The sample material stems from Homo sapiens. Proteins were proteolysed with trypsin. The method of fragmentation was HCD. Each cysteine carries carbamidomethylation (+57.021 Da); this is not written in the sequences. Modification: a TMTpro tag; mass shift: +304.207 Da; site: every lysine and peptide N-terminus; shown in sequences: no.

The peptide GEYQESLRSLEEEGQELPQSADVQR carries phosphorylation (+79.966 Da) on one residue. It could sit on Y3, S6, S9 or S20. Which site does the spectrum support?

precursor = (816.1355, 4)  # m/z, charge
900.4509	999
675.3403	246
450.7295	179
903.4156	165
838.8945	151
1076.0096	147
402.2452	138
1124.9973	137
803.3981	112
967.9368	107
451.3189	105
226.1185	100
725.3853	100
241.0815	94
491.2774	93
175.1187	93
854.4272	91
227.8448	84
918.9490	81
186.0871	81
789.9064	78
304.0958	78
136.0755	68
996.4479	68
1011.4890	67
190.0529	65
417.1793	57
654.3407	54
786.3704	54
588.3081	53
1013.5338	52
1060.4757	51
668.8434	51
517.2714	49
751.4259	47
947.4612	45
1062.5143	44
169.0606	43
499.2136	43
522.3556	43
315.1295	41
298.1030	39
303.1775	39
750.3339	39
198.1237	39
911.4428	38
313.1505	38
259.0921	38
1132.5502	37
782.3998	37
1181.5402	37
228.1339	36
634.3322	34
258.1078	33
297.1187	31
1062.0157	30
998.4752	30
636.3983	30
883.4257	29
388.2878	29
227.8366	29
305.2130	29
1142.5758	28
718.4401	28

Modified at S9: GEYQESLRS(+79.97)LEEEGQELPQSADVQR. The ions b_8²⁺ at 634.3322 and b_6 at 998.4752 fit S9 and not S6. S9, not Y3, is consistent with b_3 at 654.3407, b_4 at 782.3998 and b_5 at 911.4428. The ion evidence from y_8²⁺ at 450.7295, y_6 at 675.3403 and y_8 at 900.4509 matches a modified S9 and not a modification on S20.

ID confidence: 0.95
Fragment ions: 136.08: Imm-Y; 175.12: y_1; 186.09: internal GQ; 198.12: internal PQ-CO; 226.12: internal PQ; 228.13: internal VQ; 241.08: internal EE-H2O; 258.11: internal QE; 259.09: internal EE; 297.12: internal EGQ-H2O; 303.18: y_2; 305.21: cleaved tag; 313.15: internal PQS; 315.13: internal EGQ; 402.25: y_3; 450.73: y_8²⁺; 491.28: b_2; 499.21: internal PQSAD; 517.27: y_4; 588.31: y_5; 634.33: b_8²⁺; 654.34: b_3; 668.84: b_9-H3PO4²⁺; 675.34: y_6; 725.39: b_10-H3PO4²⁺; 782.40: b_4; 786.37: y_7-NH3; 789.91: b_11-H3PO4²⁺; 803.40: y_7; 838.89: b_11²⁺; 854.43: b_12-H3PO4²⁺; 883.43: y_8-NH3; 900.45: y_8; 903.42: b_12²⁺; 911.44: b_5; 918.95: b_13-H3PO4²⁺; 947.46: b_14-H3PO4²⁺; 967.94: b_13²⁺; 996.45: b_14²⁺; 998.48: b_6; 1011.49: b_15-H3PO4²⁺; 1013.53: y_9; 1060.48: b_15²⁺; 1125.00: b_16²⁺; 1142.58: y_10; 1181.54: b_17²⁺